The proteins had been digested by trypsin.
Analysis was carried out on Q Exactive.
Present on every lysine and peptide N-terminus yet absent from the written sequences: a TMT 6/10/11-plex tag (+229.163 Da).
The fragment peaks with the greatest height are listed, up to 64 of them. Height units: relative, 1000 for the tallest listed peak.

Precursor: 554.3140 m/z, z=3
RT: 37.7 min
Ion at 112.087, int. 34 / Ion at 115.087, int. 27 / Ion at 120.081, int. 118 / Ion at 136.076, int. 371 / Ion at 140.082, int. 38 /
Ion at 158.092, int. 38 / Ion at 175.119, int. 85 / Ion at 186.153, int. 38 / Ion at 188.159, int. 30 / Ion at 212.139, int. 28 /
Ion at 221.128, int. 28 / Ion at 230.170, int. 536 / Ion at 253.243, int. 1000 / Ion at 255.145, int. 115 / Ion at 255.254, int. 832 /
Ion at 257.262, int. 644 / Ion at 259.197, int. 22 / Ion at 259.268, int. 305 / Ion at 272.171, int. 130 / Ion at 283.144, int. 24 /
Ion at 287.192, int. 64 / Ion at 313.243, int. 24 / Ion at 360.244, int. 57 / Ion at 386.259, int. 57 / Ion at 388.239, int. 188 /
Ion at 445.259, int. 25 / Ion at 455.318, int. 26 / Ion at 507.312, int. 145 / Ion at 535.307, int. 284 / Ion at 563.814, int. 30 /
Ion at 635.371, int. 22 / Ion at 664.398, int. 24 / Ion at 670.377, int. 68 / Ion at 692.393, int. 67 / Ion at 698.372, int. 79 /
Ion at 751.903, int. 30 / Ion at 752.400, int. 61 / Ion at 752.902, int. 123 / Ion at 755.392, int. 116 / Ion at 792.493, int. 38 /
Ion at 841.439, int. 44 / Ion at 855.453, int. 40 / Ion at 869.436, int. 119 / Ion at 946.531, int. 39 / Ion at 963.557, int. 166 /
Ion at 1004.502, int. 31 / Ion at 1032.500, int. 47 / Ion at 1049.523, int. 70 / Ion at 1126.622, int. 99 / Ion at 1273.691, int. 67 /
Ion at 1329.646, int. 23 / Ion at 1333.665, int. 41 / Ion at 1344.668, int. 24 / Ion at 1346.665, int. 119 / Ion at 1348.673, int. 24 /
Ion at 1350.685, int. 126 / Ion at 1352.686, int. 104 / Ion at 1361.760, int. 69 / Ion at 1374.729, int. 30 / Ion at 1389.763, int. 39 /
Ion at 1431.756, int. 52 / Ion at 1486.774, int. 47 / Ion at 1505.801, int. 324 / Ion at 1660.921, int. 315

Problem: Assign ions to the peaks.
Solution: {"y1": 175.12, "y2": 272.17, "y4": 792.49, "y6": 963.56, "y7": 1126.62, "y7^2+": 563.81, "y8": 1273.69, "y9": 1374.73, "b1": 287.19, "b2": 388.24, "b3": 535.31, "b4": 698.37, "b5": 755.39, "b6": 869.44, "b7": 1032.50, "b8": 1389.76, "y1-NH3": 158.09, "y2-NH3": 255.15, "y5-NH3^2+": 445.26, "y6-NH3": 946.53, "a1": 259.20, "a2": 360.24, "a3": 507.31, "a4": 670.38, "a6": 841.44, "a7": 1004.50, "a8": 1361.76, "prec": 1660.92, "internal NYK": 635.37, "internal GNYK": 692.39, "imm. R-NH3": 112.09, "imm. F": 120.08, "imm. Y": 136.08, "whole tag": 230.17}

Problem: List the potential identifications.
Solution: GTFYGNYKPR
Probability: 99%
Alternative assignments: nothing close

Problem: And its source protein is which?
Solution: Alcohol dehydrogenase 1 (P12886, Pisum sativum), residues 320 to 329; the same sequence is also encoded elsewhere (other genes: 7).